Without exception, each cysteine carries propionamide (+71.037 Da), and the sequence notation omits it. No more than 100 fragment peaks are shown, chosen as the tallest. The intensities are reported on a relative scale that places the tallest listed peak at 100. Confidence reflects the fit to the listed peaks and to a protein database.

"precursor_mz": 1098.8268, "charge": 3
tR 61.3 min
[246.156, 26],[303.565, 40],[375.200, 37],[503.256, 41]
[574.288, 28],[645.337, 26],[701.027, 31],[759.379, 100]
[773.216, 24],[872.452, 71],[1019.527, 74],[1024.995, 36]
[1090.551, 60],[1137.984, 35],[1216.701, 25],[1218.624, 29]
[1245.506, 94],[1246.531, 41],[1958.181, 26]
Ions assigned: y7 (759.379) | y9 (1019.527) | y8 (872.452) | y10 (1090.551) | b11 (1246.531) | y4 (503.256) | y3 (375.200) | y18^2 (1024.995) | y11 (1218.624) | y5 (574.288) | y2 (246.156) | y6 (645.337)
ID: QTASPTEEDRMPPYDEQTQAFINAAQEAR - fairly confident
Theoretical neutral mass: 3293.4895 Da
Precursor mass error: -9.4 ppm
Matched intensity: 67%
Bonds covered: 11 of 28
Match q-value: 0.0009
Protein match: Glucosidase 2 subunit beta (PRKCSH, Q28034)
Residues: 351-379
Species: Bos taurus
Neutral mass: 3293.459 Da
Residues whose order the peaks leave open: Q1-M11, P12-T18, A28-R29

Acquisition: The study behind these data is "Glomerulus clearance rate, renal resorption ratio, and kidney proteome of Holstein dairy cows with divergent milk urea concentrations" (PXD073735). Source species: Bos taurus. Conditions of this sample: strain: German Holstein; material: kidney cortex and medulla; medium: total mixed ration, 15% crude protein. The peptides come from proteins digested with trypsin. The mass spectrometer used for acquisition was Q Exactive HF.